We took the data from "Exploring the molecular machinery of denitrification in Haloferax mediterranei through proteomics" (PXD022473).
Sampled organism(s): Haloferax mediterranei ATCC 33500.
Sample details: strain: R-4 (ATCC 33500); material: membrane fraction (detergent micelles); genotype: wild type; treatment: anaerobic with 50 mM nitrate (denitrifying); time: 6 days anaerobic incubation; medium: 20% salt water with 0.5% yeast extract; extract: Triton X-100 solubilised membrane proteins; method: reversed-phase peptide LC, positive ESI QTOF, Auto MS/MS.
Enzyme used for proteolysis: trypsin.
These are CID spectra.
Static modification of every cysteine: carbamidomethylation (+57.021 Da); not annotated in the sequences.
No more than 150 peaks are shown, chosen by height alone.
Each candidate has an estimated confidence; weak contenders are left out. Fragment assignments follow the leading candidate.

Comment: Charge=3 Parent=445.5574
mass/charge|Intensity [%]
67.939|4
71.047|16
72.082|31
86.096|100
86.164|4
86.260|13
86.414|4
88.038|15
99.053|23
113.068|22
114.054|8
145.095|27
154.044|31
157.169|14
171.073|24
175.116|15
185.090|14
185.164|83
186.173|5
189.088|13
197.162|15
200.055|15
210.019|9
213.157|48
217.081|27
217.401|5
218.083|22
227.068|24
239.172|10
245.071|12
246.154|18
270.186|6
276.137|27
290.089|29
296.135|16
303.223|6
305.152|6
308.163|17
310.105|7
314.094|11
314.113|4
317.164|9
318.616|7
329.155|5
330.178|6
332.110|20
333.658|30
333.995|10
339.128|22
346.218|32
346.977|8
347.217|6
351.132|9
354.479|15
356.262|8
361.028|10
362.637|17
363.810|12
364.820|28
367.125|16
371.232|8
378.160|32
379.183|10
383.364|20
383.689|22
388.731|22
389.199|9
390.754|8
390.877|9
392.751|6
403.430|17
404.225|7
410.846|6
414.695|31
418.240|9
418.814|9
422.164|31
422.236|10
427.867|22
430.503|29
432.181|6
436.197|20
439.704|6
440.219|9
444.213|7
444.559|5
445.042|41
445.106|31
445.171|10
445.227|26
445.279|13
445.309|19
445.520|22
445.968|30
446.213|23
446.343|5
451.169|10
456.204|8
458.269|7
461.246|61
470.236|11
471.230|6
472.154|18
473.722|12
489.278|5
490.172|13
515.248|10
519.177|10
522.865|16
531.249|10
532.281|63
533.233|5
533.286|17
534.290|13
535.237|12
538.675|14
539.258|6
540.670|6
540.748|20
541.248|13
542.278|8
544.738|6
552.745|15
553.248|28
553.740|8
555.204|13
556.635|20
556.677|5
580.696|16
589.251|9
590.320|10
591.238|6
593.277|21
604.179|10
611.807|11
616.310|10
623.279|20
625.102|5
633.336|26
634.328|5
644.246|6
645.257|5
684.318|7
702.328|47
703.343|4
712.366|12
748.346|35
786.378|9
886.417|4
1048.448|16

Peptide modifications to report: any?
Yes, the peptide is modified: carbamylation on K11.

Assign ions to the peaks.
175.116 = y(1), 346.218 = y(2), 461.246 = y(3), 532.281 = y(4), 633.336 = y(5), 317.164 = y(5)++, 748.346 = y(6), 533.233 = y(9)++, 213.157 = b(2), 371.232 = b(4), 458.269 = b(5), 702.328 = b(7), 515.248 = y(4)-NH3, 616.310 = y(5)-NH3, 308.163 = y(5)-H2O++, 473.722 = y(8)-H2O++, 1048.448 = y(9)-NH3, 552.745 = y(10)-H2O++, 553.248 = y(10)-NH3++, 684.318 = b(7)-H2O, 185.164 = a(2), 332.110 = internal-SED, 72.082 = imm(V), 86.096 = imm(L/I), 88.038 = imm(D), 533.286 = y(4) 13C

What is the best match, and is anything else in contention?
1. LVGTSEDTADK(carb)R - probable

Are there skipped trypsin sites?
Zero.

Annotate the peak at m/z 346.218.
That's y(2) at m/z 346.218, in other words the last 2 residues (KR), charge 1+.

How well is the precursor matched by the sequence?
theoretical_mz=445.5564; error=+2.2 ppm.

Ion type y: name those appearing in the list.
y1, y2, y3, y4, y5, y6 and y9.